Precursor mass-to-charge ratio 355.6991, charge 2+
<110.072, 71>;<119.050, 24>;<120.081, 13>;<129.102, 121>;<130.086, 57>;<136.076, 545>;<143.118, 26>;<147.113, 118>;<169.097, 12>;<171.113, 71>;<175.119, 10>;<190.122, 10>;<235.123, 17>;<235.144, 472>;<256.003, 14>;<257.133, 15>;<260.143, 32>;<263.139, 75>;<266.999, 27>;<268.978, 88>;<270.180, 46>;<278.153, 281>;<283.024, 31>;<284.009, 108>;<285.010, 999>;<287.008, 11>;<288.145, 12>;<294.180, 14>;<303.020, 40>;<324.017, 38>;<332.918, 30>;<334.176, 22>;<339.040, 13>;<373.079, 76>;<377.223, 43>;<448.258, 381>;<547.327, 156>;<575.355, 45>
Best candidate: YVAVMK
P(correct): 99%
Modified residues: none
Cleavages seen: 5 of 5
Source protein: Dual E2 ubiquitin-conjugating enzyme/E3 ubiquitin-protein ligase BIRC6 (BIRC6, Q9NR09)
Location: 4528-4533
Observed mass: 709.384 Da
Fragment matches:
<110.072, 71> = ?;<119.050, 24> = ?;<120.081, 13> = ?;<129.102, 121> = y1-H2O;<130.086, 57> = y1-NH3;<136.076, 545> = imm(Y);<143.118, 26> = internal VA-CO;<147.113, 118> = y1;<169.097, 12> = ?;<171.113, 71> = internal VA;<175.119, 10> = ?;<190.122, 10> = ?;<235.123, 17> = ?;<235.144, 472> = a2;<256.003, 14> = ?;<257.133, 15> = ?;<260.143, 32> = y2-H2O;<263.139, 75> = b2;<266.999, 27> = ?;<268.978, 88> = ?;<270.180, 46> = internal VAV;<278.153, 281> = y2;<283.024, 31> = ?;<284.009, 108> = ?;<285.010, 999> = ?;<287.008, 11> = ?;<288.145, 12> = ?;<294.180, 14> = ?;<303.020, 40> = ?;<324.017, 38> = ?;<332.918, 30> = ?;<334.176, 22> = b3;<339.040, 13> = ?;<373.079, 76> = ?;<377.223, 43> = y3;<448.258, 381> = y4;<547.327, 156> = y5;<575.355, 45> = ?

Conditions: The sample was taken from Homo sapiens. Enzymatic digestion was performed using trypsin. Fragmentation method: HCD.